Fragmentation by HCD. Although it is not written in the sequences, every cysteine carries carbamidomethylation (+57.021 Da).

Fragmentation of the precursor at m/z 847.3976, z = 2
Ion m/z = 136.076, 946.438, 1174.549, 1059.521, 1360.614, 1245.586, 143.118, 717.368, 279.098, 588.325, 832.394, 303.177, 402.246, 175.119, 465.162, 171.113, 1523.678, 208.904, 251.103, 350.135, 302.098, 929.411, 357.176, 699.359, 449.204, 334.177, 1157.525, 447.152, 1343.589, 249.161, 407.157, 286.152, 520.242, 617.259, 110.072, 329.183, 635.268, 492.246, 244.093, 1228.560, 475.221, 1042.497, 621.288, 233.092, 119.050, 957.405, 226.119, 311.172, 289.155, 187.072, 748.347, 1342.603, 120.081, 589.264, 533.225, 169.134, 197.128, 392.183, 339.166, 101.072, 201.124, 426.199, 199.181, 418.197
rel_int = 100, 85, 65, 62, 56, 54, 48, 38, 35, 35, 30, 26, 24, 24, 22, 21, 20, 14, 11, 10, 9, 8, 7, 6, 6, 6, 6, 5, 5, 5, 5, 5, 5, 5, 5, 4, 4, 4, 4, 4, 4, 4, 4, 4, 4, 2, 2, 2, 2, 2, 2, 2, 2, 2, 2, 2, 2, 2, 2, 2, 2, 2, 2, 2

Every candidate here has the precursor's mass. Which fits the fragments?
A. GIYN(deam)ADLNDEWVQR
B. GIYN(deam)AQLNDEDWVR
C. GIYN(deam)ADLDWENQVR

GIYN(deam)ADLNDEWVQR, candidate A. Matched b and y ions per candidate: 18 for A, 9 for B and 14 for C.

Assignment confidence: 0.99
Peak assignments: 175.119 (y1); 303.177 (y2); 402.246 (y3); 588.325 (y4); 717.368 (y5); 832.394 (y6); 946.438 (y7); 1059.521 (y8); 1174.549 (y9); 1245.586 (y10); 1360.614 (y11); 1523.678 (y12); 171.113 (b2); 334.177 (b3); 449.204 (b4); 520.242 (b5); 635.268 (b6); 748.347 (b7); 286.152 (y2-NH3); 699.359 (y5-H2O); 929.411 (y7-NH3); 1042.497 (y8-NH3); 1157.525 (y9-NH3); 1228.560 (y10-NH3); 1342.603 (y11-H2O); 1343.589 (y11-NH3); 617.259 (b6-H2O); 143.118 (a2); 492.246 (a5); 187.072 (int(N(deam)A)); 251.103 (int(YN(deam)-CO)); 279.098 (int(YN(deam))); 302.098 (int(N(deam)AD)); 350.135 (int(YN(deam)A)); 392.183 (int(IYN(deam))); 465.162 (int(YN(deam)AD)); 101.072 (imm(Q)); 136.076 (imm(Y))